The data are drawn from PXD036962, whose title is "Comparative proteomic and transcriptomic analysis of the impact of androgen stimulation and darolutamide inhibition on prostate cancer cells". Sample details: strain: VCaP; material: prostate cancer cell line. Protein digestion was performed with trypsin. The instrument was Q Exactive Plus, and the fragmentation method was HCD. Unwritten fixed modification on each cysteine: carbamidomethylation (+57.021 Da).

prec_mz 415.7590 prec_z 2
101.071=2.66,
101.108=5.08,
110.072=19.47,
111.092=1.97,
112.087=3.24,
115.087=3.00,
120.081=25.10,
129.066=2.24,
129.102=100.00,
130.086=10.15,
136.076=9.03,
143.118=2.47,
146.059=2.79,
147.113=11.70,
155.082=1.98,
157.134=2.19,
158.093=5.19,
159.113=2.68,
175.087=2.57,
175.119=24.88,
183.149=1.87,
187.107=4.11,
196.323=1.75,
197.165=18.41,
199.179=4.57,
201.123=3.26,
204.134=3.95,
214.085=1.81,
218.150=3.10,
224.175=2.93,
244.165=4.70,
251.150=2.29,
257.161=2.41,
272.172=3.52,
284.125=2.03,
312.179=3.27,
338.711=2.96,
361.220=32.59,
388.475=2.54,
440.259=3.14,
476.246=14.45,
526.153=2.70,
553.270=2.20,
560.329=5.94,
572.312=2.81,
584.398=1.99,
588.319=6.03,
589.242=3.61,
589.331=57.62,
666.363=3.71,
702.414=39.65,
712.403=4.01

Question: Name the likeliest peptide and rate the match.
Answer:
- KIIDSVR (0.99)

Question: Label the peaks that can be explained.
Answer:
- a1, 101.108
- imm R-NH3, 112.087
- y1-NH3, 158.093
- y1, 175.119
- b2-H2O, 224.175
- y2-NH3, 257.161
- y3, 361.220
- y4, 476.246
- y5, 589.331
- y6, 702.414

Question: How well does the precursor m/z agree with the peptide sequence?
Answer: From the calculated m/z, 415.7584, an error of +1.6 ppm follows.